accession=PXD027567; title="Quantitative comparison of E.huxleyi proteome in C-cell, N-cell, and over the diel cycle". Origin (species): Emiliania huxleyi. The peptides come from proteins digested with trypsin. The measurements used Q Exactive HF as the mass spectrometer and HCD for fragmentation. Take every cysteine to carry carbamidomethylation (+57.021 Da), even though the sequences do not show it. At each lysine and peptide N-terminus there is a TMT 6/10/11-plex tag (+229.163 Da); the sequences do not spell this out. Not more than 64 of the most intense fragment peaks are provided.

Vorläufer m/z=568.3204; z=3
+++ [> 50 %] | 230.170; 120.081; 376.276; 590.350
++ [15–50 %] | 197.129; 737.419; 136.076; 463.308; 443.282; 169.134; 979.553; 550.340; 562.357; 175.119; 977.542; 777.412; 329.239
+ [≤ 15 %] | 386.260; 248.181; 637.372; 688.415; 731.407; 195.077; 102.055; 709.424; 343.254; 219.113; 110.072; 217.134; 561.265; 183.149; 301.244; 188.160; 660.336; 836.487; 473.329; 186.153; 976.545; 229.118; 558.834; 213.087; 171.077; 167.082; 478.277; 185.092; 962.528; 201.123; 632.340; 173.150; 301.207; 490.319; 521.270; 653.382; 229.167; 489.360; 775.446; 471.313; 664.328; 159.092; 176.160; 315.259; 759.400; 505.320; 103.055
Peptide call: VNFFVETSSSK
Assignment confidence: confident
Close rivals: none found
Modified residues: only the fixed ones; Formula: C72[13C]8H125N15[15N]2O23; Theoretical neutral mass: 1701.9343 Da; Mass error: +3.0 ppm; Matched intensity: 55%; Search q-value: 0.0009; From protein: DNA-directed RNA polymerase subunit alpha (rpoA, Q4G347); Residues: 173-183; Neutral mass: 1701.939 Da; Stretches of unproven order: E6-T7
Interpreted peaks: {"imm E": 102.055, "imm F": 120.081, "internal VE-CO": 201.123, "internal VE": 229.118, "tag ion": 230.170, "a1": 301.244, "b1": 329.239, "y1": 376.276, "b2": 443.282, "y2": 463.308, "y3": 550.340, "a3": 562.357, "b3": 590.350, "y4": 637.372, "a4": 709.424, "b4": 737.419, "b5": 836.487}